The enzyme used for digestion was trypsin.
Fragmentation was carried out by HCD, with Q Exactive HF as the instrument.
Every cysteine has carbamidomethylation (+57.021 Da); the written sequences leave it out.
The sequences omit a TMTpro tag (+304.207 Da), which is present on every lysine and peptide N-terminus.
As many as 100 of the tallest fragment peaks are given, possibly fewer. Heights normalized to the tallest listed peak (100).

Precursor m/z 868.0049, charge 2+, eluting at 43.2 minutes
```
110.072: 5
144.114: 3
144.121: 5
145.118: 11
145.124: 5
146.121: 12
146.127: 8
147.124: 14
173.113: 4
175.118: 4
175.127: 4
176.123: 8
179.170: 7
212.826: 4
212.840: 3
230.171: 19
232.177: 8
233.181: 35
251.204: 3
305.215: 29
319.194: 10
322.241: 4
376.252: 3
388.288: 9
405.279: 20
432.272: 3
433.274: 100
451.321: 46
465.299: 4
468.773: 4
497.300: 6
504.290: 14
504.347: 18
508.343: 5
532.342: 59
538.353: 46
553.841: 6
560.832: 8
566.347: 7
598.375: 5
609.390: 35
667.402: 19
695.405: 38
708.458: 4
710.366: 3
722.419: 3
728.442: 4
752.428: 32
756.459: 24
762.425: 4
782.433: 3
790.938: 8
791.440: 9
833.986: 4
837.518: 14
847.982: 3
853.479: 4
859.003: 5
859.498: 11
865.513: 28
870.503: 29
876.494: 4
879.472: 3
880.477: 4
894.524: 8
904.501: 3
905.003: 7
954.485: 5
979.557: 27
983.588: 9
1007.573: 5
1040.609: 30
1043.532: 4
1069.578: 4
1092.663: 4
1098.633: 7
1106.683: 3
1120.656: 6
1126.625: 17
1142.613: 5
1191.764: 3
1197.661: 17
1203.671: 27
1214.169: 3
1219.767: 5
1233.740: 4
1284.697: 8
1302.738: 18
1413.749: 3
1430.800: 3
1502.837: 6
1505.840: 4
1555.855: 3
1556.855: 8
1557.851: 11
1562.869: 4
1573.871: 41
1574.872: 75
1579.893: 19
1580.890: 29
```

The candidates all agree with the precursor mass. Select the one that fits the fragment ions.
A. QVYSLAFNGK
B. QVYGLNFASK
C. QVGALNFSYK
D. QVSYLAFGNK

B, i.e. QVYGLNFASK.

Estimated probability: 99%
Explained peaks:
* 305.215 = cleaved tag
* 405.279 = a1
* 433.274 = b1
* 451.321 = y1
* 504.347 = a2
* 532.342 = b2
* 538.353 = y2
* 609.390 = y3
* 695.405 = b3
* 752.428 = b4
* 756.459 = y4
* 837.518 = a5
* 853.479 = y5-17
* 859.003 = p-18(2+)
* 859.498 = p-17(2+)
* 865.513 = b5
* 870.503 = y5
* 979.557 = b6
* 983.588 = y6
* 1040.609 = y7
* 1098.633 = a7
* 1126.625 = b7
* 1197.661 = b8
* 1203.671 = y8
* 1284.697 = b9
* 1302.738 = y9